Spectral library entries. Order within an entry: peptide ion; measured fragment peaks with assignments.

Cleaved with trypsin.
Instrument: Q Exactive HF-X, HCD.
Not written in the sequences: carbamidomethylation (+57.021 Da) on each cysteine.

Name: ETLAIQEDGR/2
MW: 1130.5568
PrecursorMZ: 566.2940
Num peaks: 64
102.06 12 a1
119.05 5
120.07 41
120.08 27
129.10 31
130.09 4
136.08 100
147.11 7
157.14 6
173.13 7
177.10 55
185.10 4
185.13 5
185.17 3
195.08 3
197.13 3
197.17 4
203.11 4 a2
205.10 23
207.12 4
213.09 13 b2-H2O
231.10 7 b2
232.14 15 y2
244.13 4
260.20 6
265.12 9
268.17 5
276.14 3
280.17 5
283.13 15
308.16 11
326.18 22 b3-H2O
336.16 4
344.19 5 b3
347.17 5 y3
359.19 3 y6 2+
397.21 15 b4-H2O
415.23 5 b4
458.23 4
476.22 11 y4
533.30 4
556.75 5
557.82 4
573.26 9
586.27 5 y5-H2O
587.25 7 y5-NH3
604.28 37 y5
621.30 4
630.30 4
644.30 9
648.31 4
717.36 30 y6
736.32 3
777.35 7
788.40 27 y7
807.36 7
830.38 4
848.39 29
872.45 5
890.46 13
901.49 11 y8
926.42 7
1003.54 7
1011.45 5
ID confidence: very strong, 99%

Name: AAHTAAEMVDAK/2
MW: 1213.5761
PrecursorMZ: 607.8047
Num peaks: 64
110.07 100 immonium H
129.10 78 y1-H2O
130.09 34 y1-NH3
136.08 20
145.10 10
147.11 57 y1
157.11 10
171.08 23
175.12 32
177.10 13
187.11 9 internal VD-CO
189.09 19
195.09 9
209.11 10 internal AH
215.10 10 internal VD
217.08 25
218.15 98 y2
239.12 30 internal HT
242.12 11
262.13 22 b3-H2O
280.14 64 b3
283.11 16
300.93 17
333.18 28 y3
341.19 13
381.19 27 b4
388.30 11
398.14 41
416.15 13
432.25 13 y4
434.22 16 b5-H2O
452.23 71 b5
469.21 9
523.27 11 b6
527.76 67 y10-H2O 2+
536.77 57 y10 2+
543.30 19
544.31 16
563.29 18 y5
590.30 14
590.79 10
598.79 45 precursor-H2O 2+
599.29 73 precursor-NH3 2+
599.77 30
600.38 51
610.32 14
652.32 18 b7
692.34 9 y6
701.43 52
715.38 15
763.34 71
764.34 19
783.35 13 b8
800.50 21
834.42 46 y8
855.38 10
915.52 9
927.43 15
935.46 64 y9
979.44 10 b10-H2O
997.46 16 b10
998.48 23
1040.44 12
1058.45 14
ID confidence: very strong, 99%